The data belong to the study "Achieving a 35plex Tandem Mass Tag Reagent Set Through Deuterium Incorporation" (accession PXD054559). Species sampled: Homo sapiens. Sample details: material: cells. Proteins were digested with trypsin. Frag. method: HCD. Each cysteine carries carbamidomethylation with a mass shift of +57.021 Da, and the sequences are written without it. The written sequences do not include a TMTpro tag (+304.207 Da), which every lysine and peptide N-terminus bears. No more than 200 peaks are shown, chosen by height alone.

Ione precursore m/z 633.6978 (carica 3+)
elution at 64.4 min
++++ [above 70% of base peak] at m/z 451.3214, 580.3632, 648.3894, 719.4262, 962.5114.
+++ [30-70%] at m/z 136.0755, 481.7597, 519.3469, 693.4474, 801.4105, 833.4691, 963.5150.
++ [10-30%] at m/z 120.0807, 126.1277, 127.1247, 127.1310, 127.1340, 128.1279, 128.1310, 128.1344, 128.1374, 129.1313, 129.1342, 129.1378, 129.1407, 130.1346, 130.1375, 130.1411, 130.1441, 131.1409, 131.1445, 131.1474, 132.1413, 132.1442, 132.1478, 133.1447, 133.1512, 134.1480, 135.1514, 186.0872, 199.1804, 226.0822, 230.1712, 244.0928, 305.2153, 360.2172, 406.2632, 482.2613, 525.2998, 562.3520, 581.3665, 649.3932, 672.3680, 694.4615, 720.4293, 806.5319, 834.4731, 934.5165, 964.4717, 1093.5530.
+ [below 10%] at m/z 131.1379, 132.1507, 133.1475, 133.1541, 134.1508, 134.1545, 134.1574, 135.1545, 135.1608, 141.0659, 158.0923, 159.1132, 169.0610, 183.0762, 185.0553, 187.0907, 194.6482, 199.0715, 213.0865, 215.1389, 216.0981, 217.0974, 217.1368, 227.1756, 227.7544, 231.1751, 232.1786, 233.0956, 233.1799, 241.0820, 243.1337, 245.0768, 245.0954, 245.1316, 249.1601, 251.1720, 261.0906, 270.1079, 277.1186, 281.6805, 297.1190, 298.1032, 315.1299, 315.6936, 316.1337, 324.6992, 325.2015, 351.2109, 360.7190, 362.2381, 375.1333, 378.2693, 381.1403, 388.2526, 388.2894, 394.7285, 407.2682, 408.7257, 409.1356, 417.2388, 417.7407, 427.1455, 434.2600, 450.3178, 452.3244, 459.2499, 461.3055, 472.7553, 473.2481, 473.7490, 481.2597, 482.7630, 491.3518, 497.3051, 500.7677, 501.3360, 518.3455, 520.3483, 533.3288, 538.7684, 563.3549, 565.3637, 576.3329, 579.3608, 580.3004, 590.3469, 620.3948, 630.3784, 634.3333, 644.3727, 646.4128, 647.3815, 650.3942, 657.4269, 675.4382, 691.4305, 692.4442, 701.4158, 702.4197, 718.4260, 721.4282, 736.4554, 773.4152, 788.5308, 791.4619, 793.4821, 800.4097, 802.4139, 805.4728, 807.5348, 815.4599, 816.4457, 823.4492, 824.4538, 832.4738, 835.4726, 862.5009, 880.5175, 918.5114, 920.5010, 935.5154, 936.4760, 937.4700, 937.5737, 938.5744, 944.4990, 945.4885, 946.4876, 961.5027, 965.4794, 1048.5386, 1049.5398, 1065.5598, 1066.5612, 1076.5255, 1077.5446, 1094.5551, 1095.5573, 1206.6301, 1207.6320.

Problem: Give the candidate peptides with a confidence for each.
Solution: TLEANEMLLEK
Estimated confidence: confident

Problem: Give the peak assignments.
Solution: 451.3214 is y1; 580.3632 is y2; 693.4474 is y3; 806.5319 is y4; 937.5737 is y5; 406.2632 is b1; 519.3469 is b2; 648.3894 is b3; 719.4262 is b4; 833.4691 is b5; 962.5114 is b6; 1093.5530 is b7; 1206.6301 is b8; 562.3520 is y2-18; 281.6805 is y2-18^2; 675.4382 is y3-18; 525.2998 is y6-17^2; 501.3360 is b2-18; 630.3784 is b3-18; 701.4158 is b4-18; 815.4599 is b5-18; 816.4457 is b5-17; 944.4990 is b6-18; 945.4885 is b6-17; 1076.5255 is b7-17; 378.2693 is a1; 491.3518 is a2; 620.3948 is a3; 691.4305 is a4; 805.4728 is a5; 934.5165 is a6; 1065.5598 is a7; 158.0923 is int AN-28; 186.0872 is int AN; 199.1804 is int LL-28; 215.1389 is int LE-28; 216.0981 is int NE-28; 217.1368 is int ML-28; 226.0822 is int NE-18; 227.1756 is int LL; 233.0956 is int EM-28; 243.1337 is int LE; 244.0928 is int NE; 245.1316 is int ML; 261.0906 is int EM; 297.1190 is int EAN-18; 315.1299 is int EAN; 375.1333 is int NEM; 305.2153 is cleaved tag; 126.1277 is reporter ion; 127.1247 is reporter ion; 127.1310 is reporter ion; 127.1340 is reporter ion; 128.1279 is reporter ion; 128.1310 is reporter ion; 128.1344 is reporter ion; 128.1374 is reporter ion; 129.1313 is reporter ion; 129.1342 is reporter ion; 129.1378 is reporter ion; 129.1407 is reporter ion; 130.1346 is reporter ion; 130.1375 is reporter ion; 130.1411 is reporter ion; 130.1441 is reporter ion; 131.1379 is reporter ion; 131.1409 is reporter ion; 131.1445 is reporter ion; 131.1474 is reporter ion; 132.1413 is reporter ion; 132.1442 is reporter ion; 132.1478 is reporter ion; 132.1507 is reporter ion; 133.1447 is reporter ion; 133.1475 is reporter ion; 133.1512 is reporter ion; 133.1541 is reporter ion; 134.1480 is reporter ion; 134.1508 is reporter ion; 134.1545 is reporter ion; 134.1574 is reporter ion; 135.1514 is reporter ion; 135.1545 is reporter ion; 135.1608 is reporter ion; 187.0907 is int AN+i; 245.0954 is int NE+i; 316.1337 is int EAN+i; 407.2682 is b1+i; 452.3244 is y1+i; 520.3483 is b2+i; 563.3549 is y2-18+i; 581.3665 is y2+i; 649.3932 is b3+i; 650.3942 is b3+2i; 702.4197 is b4-18+i; 720.4293 is b4+i; 721.4282 is b4+2i; 807.5348 is y4+i; 834.4731 is b5+i; 835.4726 is b5+2i; 935.5154 is a6+i; 938.5744 is y5+i; 946.4876 is b6-17+i; 963.5150 is b6+i; 1066.5612 is a7+i; 1094.5551 is b7+i; 1095.5573 is b7+2i; 1207.6320 is b8+i
Another precursor seems to contribute: GYFEYIEENK [z=3] - 565.3637 is y2; 672.3680 is b3; 801.4105 is b4; 823.4492 is y4; 964.4717 is b5